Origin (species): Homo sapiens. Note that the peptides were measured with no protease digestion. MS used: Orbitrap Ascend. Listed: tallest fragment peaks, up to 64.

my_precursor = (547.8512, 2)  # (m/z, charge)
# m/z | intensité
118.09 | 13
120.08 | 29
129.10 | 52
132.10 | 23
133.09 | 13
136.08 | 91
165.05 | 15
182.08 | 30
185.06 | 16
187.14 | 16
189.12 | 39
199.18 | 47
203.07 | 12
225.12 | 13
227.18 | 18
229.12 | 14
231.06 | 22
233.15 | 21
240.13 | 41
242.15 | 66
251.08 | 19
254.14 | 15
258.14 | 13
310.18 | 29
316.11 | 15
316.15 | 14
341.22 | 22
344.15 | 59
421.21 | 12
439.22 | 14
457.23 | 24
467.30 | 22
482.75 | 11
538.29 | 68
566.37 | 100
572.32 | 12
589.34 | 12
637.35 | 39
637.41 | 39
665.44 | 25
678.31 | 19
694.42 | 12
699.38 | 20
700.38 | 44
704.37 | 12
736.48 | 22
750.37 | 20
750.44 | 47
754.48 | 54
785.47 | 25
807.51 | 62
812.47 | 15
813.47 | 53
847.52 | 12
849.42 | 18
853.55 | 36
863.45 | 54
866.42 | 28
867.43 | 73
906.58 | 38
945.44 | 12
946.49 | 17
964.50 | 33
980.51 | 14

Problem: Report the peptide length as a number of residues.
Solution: A total of 11 residues.

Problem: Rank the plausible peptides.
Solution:
- IQVPKGALVAV | high

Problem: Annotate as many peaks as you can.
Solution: {"y1": 118.09, "y2": 189.12, "b2-NH3": 225.12, "b2": 242.15, "b3": 341.22, "int PKGAL": 467.30, "b5": 566.37, "b7": 694.42, "y8": 754.48, "b8": 807.51, "y9": 853.55, "b9": 906.58}
Likely interfering peptide: DDLLVVEKY [z=2] - y1 182.08, b2 231.06, y2 310.18, b3 344.15, y3 439.22, b4 457.23, y4 538.29, y6 750.44